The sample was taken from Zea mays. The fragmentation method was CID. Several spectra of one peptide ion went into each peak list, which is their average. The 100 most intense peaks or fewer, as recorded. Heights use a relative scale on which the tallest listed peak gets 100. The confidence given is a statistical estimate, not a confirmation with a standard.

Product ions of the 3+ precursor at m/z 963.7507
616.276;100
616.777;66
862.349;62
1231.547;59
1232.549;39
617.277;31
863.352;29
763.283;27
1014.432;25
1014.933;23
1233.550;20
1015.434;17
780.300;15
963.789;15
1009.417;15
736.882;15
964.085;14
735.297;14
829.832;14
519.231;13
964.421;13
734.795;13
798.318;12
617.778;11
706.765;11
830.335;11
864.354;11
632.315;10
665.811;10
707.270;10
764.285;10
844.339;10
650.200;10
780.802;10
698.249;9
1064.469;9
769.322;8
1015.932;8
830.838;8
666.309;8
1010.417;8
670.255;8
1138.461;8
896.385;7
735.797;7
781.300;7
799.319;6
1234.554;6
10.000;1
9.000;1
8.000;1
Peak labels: 519.231: y_5, 632.315: y_6, 1231.547: y_11, 616.276: y_11^2, 665.811: y_12^2, 1014.432: y_17^2, 650.200: b_6, 763.283: b_7, 862.349: b_8, 1009.417: b_9, 1138.461: b_10, 844.339: b_8-18, 735.297: a_7, 616.777: y_11^2 isotope, 617.277: y_11^2 2nd isotope, 617.778: y_11^2 3rd isotope, 666.309: y_12^2 isotope, 764.285: b_7 isotope, 863.352: b_8 isotope, 864.354: b_8 2nd isotope, 1010.417: b_9 isotope, 1014.933: y_17^2 isotope, 1015.434: y_17^2 2nd isotope, 1015.932: y_17^2 3rd isotope, 1232.549: y_11 isotope, 1233.550: y_11 2nd isotope, 1234.554: y_11 3rd isotope
Top candidate: GSDTC[+57.0215]ELVFENC[+57.0215]FVPC[+57.0215]ENVLGEEGK
Confidence in the match: 0.90
Formula: C121H185N31O45S3
Calculated monoisotopic mass: 2888.2303 Da
Explained intensity: 74%
Cleavages seen: 9 of 24
Order not fixed by the main ion series: G1-E6, N11-F13, P15-V19, G21-K25